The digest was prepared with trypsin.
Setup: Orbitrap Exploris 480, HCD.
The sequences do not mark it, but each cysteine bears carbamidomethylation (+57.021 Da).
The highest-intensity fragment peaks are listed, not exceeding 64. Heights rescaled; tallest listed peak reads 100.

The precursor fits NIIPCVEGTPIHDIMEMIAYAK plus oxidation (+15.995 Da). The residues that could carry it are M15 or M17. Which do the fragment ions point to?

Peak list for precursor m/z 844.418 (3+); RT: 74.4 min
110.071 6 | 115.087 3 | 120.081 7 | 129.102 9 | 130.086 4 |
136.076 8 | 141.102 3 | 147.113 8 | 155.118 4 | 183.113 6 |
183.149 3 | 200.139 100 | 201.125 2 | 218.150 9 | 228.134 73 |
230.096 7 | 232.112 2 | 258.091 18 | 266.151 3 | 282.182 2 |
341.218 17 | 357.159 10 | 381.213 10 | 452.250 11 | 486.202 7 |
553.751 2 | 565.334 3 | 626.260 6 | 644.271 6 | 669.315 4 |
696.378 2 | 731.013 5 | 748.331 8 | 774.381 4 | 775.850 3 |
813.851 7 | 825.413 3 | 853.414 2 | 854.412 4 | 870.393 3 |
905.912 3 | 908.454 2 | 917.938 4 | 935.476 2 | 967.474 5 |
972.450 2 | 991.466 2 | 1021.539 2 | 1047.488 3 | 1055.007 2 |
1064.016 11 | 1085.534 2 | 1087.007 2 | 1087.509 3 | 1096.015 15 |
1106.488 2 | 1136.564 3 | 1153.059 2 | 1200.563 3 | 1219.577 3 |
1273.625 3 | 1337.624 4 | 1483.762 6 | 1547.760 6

Putting the modification on M15 matches y6 at 696.378 and y7 at 825.413; putting it on M17 does not. site: M15 | peptide: NIIPCVEGTPIHDIM[Oxidation]EMIAYAK.

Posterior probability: 0.99
Peaks accounted for: 147.113 (y1) | 218.150 (y2) | 381.213 (y3) | 452.250 (y4) | 565.334 (y5) | 696.378 (y6) | 825.413 (y7) | 972.450 (y8) | 1085.534 (y9) | 1200.563 (y10) | 1337.624 (y11) | 669.315 (y11^2+) | 1547.760 (y13) | 774.381 (y13^2+) | 853.414 (y15^2+) | 917.938 (y16^2+) | 967.474 (y17^2+) | 1047.488 (y18^2+) | 1096.015 (y19^2+) | 731.013 (y19^3+) | 228.134 (b2) | 341.218 (b3) | 129.102 (y1-H2O) | 130.086 (y1-NH3) | 201.125 (y2-NH3) | 908.454 (y8-CH4SO) | 1021.539 (y9-CH4SO) | 1136.564 (y10-CH4SO) | 1273.625 (y11-CH4SO) | 1483.762 (y13-CH4SO) | 935.476 (y17-CH4SO^2+) | 1064.016 (y19-CH4SO^2+) | 1087.007 (y19-H2O^2+) | 1087.509 (y19-NH3^2+) | 200.139 (a2) | 230.096 (PC-CO internal) | 258.091 (PC internal) | 357.159 (PCV internal) | 486.202 (PCVE internal) | 644.271 (PCVEGT internal) | 110.071 (H immonium) | 136.076 (Y immonium)